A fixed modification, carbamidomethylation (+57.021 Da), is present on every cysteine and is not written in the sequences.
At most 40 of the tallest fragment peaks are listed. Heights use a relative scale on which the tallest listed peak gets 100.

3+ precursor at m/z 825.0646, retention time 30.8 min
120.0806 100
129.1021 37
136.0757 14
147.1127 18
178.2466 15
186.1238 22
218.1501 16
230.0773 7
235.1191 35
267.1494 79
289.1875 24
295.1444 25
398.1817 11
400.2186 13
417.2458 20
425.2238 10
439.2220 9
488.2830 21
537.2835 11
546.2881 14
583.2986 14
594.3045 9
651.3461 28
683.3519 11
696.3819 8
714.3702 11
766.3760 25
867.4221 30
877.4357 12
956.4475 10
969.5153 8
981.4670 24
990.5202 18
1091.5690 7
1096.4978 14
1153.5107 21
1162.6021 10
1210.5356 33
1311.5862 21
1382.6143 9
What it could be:
1. FFGKPHYLTATGGN[Deamidated]NTDYAQAAK	90%
2. FFGKPHYLTATGGNN[Deamidated]TDYAQAAK	10%
These differ only in where the modification sits.
Chemical formula: C112H161N29O35; Calculated mass: 2472.1710 Da; Error: +0.4 ppm; Explained intensity: 91%; Bond coverage: 18 of 22; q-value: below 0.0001; From protein: Uncharacterized protein (CTI18_03575, A0A2G8IAC2)
Fragment matches (first sequence):
| m/z | ion |
|---|---|
| 120.0806 | imm(F) |
| 267.1494 | a2 |
| 129.1021 | y1-H2O |
| 235.1191 | int. PH |
| 1210.5356 | y12 |
| 867.4221 | y8 |
| 651.3461 | y6 |
| 766.3760 | y7 |
| 295.1444 | b2 |
| 289.1875 | y3 |
| 981.4670 | y9 |
| 186.1238 | int. GK |
| 1153.5107 | y11 |
| 488.2830 | y5 |
| 1311.5862 | y13 |
| 417.2458 | y4 |
| 147.1127 | y1 |
| 990.5202 | b8 |
| 218.1501 | y2 |
| 136.0757 | imm(Y) |
| 1096.4978 | y10 |
| 546.2881 | b9++ |
| 400.2186 | y4-NH3 |
| 877.4357 | b7 |
| 398.1817 | int. PHY |
| 683.3519 | int. PHYLTA |
| 714.3702 | b6 |
| 537.2835 | b9-H2O++ |
| 1162.6021 | b10 |
| 1382.6143 | y14 |
| 439.2220 | b7++ |
| 230.0773 | int. N[Deamidated]N |
| 1091.5690 | b9 |

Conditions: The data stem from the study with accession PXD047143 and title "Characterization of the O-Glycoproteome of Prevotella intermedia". Material from Prevotella intermedia ATCC 25611 = DSM 20706 was analysed. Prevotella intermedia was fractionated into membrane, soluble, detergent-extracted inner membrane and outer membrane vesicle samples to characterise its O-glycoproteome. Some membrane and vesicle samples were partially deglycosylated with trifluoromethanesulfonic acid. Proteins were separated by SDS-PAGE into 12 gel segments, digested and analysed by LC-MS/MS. Recorded for this sample: strain: ATCC 25611. The proteins were cleaved with trypsin. MS used: Orbitrap Fusion Lumos.